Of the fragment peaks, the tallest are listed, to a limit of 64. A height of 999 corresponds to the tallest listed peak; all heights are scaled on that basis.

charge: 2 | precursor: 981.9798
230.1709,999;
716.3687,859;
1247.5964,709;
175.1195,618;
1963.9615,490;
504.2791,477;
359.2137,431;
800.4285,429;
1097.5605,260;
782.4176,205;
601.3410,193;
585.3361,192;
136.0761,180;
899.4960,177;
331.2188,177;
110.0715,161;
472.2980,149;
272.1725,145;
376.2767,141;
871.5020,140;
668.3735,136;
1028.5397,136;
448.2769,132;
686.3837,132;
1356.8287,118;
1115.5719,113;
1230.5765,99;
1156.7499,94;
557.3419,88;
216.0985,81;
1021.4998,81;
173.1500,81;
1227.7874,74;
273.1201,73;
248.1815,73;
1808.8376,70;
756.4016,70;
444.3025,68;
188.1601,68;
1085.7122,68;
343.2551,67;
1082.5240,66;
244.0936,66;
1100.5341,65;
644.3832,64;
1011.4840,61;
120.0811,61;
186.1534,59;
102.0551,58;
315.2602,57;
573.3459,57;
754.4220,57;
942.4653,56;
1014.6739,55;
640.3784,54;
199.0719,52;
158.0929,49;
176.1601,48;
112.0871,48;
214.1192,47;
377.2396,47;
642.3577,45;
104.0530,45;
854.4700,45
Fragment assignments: 175.1195 = y1 +R, 504.2791 = y4 +TLD, 1021.4998 = y9, 1247.5964 = y11 +PE, 359.2137 = b1 +[+229.1629]-E, 472.2980 = b2 +L, 601.3410 = b3 +E, 716.3687 = b4 +D, 942.4653 = b6 +PE, 1100.5341 = b8 +SA, 158.0929 = y1-NH3, 273.1201 = y2-NH3, 1230.5765 = y11-NH3, 1011.4840 = b7-H2O, 1082.5240 = b8-H2O, 331.2188 = a1, 444.3025 = a2, 573.3459 = a3, 102.0551 = immonium E, 104.0530 = immonium M, 112.0871 = immonium R-NH3, 230.1709 = intact tag
Possible identities: {"[+229.1629]-ELEDPESAMLDTLDR": "high, 99%"}
Modified residues: a TMT 6/10/11-plex tag on the N-terminus; Precursor error: -0.2 ppm; Intensity explained: 53%; Protein: Spermatogenesis-associated serine-rich protein 2 (SPATS2, Q86XZ4); Residues: 160-174; Observed mass: 1961.945 Da; Order not fixed by the main ion series: P5-E6, S7-A8, M9-D11, T12-D14

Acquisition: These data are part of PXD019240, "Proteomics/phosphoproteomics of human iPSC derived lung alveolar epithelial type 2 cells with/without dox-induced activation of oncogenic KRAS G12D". Sample: Homo sapiens. The sample: strain: iPSC line with NKX2-1 GFP and SFTPC tdTomato reporters; material: iPSC-derived alveolar epithelial type 2 cells; genotype: doxycycline-inducible KRAS G12D in AAVS1; extract: whole proteome; tmt mix: doxycycline vs vehicle. The peptides come from proteins digested with trypsin. These spectra were measured on Q Exactive HF-X. The peak lists were processed by MaxQuant, which moves fragments of known charge to their 1+ m/z.